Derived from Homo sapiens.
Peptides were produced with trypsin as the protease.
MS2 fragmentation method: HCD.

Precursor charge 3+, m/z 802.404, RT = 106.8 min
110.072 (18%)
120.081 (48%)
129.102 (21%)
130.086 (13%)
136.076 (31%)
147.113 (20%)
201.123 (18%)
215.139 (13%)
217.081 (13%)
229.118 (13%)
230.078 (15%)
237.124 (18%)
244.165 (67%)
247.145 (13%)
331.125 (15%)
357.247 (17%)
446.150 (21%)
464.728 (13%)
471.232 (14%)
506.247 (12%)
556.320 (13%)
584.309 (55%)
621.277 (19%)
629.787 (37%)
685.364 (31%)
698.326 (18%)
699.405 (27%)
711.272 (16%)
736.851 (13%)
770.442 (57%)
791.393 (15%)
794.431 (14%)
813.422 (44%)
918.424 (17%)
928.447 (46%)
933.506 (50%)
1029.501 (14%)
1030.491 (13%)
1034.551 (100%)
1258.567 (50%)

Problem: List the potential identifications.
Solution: NAREITQDTNDITYADLNLPK
Confidence: 0.99

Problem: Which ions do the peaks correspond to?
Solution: 129.102 -> y1-H2O | 130.086 -> y1-NH3 | 136.076 -> imm Y | 147.113 -> y1 | 201.123 -> internal DI-CO | 215.139 -> internal IT | 217.081 -> internal DT | 229.118 -> internal DI | 230.078 -> internal ND | 244.165 -> y2 | 331.125 -> internal DTN | 357.247 -> y3 | 446.150 -> internal DTND | 464.728 -> b8^2 | 471.232 -> b4 | 506.247 -> b9-H2O^2 | 621.277 -> b11-NH3^2 | 629.787 -> b11^2 | 685.364 -> b6 | 699.405 -> y6 | 736.851 -> b13^2 | 770.442 -> y7 | 813.422 -> b7 | 928.447 -> b8 | 933.506 -> y8 | 1029.501 -> b9 | 1034.551 -> y9 | 1258.567 -> b11

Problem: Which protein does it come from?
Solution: Tyrosine-protein phosphatase non-receptor type substrate 1 (SIRPA, P78324), residues 416 to 436.

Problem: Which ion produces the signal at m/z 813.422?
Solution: m/z 813.422 is b7: the first 7 residues (NAREITQ), charge 1+.